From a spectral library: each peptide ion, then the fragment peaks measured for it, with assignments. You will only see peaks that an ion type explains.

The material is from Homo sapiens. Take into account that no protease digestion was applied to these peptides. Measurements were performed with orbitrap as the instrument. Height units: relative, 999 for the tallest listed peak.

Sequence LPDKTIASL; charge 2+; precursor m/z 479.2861
70.066;284 P immonium
74.061;23 T immonium
84.081;59 K-NH3 immonium
86.097;999 L/I immonium
132.102;443 y1
159.077;32 internal AS
183.150;49 a2
187.145;32 internal TI-CO
201.124;41 y2-H2O
211.144;30 b2
213.087;23 internal PD
215.140;22 internal TI
219.135;242 y2
290.170;15 y3
341.182;56 internal PDK
404.736;12 b8-H2O^2
413.740;63 b8^2
442.230;43 internal PDKT
454.264;12 b4
537.301;24 b5-H2O
555.313;53 b5
626.354;142 internal PDKTIA
632.400;13 y6
668.406;12 b6
739.440;65 b7
747.428;95 y7
808.456;13 b8-H2O
826.483;54 b8
844.476;756 y8
Confidence in the match: very high, 99%

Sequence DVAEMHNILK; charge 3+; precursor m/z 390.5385
84.044;34 E-H2O immonium
84.081;109 K-NH3 immonium
86.097;494 L/I immonium
88.040;59 a1
102.056;52 E immonium
104.053;46 M immonium
110.072;90 H immonium
129.102;151 y1-H2O
130.087;139 y1-NH3
147.113;187 y1
187.108;999 a2
215.103;87 b2
260.197;60 y2
312.694;50 y5^2
365.193;33 internal HNI
383.149;49 internal MHN
433.732;113 y7-H2O^2
442.736;16 y7^2
469.186;28 internal AEMH
487.323;88 y4
496.234;46 internal MHNI
624.382;143 y5
755.426;290 y6
884.460;17 y7
955.505;276 y8
Confidence in the match: very high, 99%

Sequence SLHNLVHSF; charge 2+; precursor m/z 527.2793
86.097;145 L/I immonium
87.056;17 N immonium
110.072;999 H immonium
120.081;55 F immonium
166.087;128 y1
173.129;369 a2
201.124;53 b2
207.089;16 internal HS-H2O
225.099;81 internal HS
228.135;18 internal NL
235.107;24 y2-H2O
237.135;43 internal VH
251.151;25 internal LH
252.110;83 internal HN
320.172;118 b3-H2O
327.204;21 internal NLV
338.183;162 b3
350.221;17 internal LVH
365.193;59 internal LHN
372.168;132 y3-H2O
390.178;232 y3
435.732;25 b8-H2O^2
452.226;108 b4
464.262;229 internal HNLV
471.237;21 y4-H2O
489.248;47 y4
537.317;38 a5
547.303;17 b5-H2O
548.287;19 b5-NH3
565.311;199 b5
584.316;33 y5-H2O
636.380;61 a6
646.369;33 b6-H2O
647.355;31 b6-NH3
664.379;240 b6
698.363;75 y6-H2O
716.374;128 y6
773.445;101 a7
801.434;225 b7
835.423;378 y7-H2O
853.433;566 y7
888.470;113 b8
966.520;40 y8
Confidence in the match: very high, 99%

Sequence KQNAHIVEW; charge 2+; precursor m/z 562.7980
84.045;34 E-H2O immonium
84.081;319 K-NH3 immonium
86.097;530 L/I immonium
87.056;11 N immonium
101.071;14 Q immonium
101.108;20 a1
102.056;41 E immonium
110.072;90 H immonium
159.092;196 W immonium
185.165;20 internal IV-CO
201.123;51 internal VE-CO
205.098;314 y1
213.160;25 internal IV
223.156;16 internal HI-CO
229.119;137 internal VE
239.149;18 b2-H2O
240.135;25 b2-NH3
251.151;31 internal HI
257.159;12 b2
281.640;43 b5-NH3^2
316.130;657 y2-H2O
323.147;48 internal NAH
334.140;56 y2
338.183;41 b6-NH3^2
425.214;22 b4-NH3
436.228;67 internal NAHI
442.239;22 b4
452.236;52 b8-NH3^2
551.306;21 a5
579.302;999 b5
664.391;216 a6
674.371;21 b6-H2O
675.350;64 b6-NH3
692.383;767 b6
763.456;185 a7
774.420;73 b7-NH3
791.453;654 b7
892.495;17 a8
903.469;16 b8-NH3
920.486;470 b8
Confidence in the match: very high, 99%